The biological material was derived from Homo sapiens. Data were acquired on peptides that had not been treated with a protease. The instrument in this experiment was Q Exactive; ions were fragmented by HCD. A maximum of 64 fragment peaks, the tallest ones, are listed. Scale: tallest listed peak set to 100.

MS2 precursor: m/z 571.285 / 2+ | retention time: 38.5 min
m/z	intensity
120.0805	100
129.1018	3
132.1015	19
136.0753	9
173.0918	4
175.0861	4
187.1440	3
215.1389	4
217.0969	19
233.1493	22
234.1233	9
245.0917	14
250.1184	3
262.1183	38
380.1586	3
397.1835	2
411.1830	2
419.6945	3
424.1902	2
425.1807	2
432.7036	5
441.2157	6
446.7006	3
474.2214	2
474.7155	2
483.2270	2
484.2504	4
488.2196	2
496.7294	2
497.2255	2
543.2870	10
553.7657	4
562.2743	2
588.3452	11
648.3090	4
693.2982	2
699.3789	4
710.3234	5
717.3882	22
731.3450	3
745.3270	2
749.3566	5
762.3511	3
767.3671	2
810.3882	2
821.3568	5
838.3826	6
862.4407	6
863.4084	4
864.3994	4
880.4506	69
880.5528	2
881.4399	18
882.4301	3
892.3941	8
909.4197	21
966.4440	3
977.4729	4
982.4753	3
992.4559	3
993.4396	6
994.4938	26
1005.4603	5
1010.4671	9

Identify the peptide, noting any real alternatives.
FNYERQATL, probability 0.99

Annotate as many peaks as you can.
132.1015: y(1)
233.1493: y(2)
588.3452: y(5)
717.3882: y(6)
880.4506: y(7)
994.4938: y(8)
262.1183: b(2)
425.1807: b(3)
710.3234: b(5)
838.3826: b(6)
419.6945: b(6)^2
909.4197: b(7)
1010.4671: b(8)
215.1389: y(2)-H2O
699.3789: y(6)-H2O
862.4407: y(7)-H2O
977.4729: y(8)-NH3
245.0917: b(2)-NH3
693.2982: b(5)-NH3
821.3568: b(6)-NH3
411.1830: b(6)-NH3^2
892.3941: b(7)-NH3
446.7006: b(7)-NH3^2
992.4559: b(8)-H2O
993.4396: b(8)-NH3
496.7294: b(8)-H2O^2
497.2255: b(8)-NH3^2
234.1233: a(2)
397.1835: a(3)
810.3882: a(6)
982.4753: a(8)
562.2743: prec-H2O^2
173.0918: int AT
120.0805: imm F
136.0753: imm Y

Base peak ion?
For m/z 120.0805, the assignment is imm F: the immonium ion of phenylalanine.

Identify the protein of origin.
Mast/stem cell growth factor receptor Kit (KIT, P10721), residues 267 to 275.

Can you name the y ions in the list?
y1, y2, y5, y6, y7 and y8.

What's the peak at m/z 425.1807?
Assignment for m/z 425.1807: b(3), i.e. the first 3 residues (FNY), charge 1+.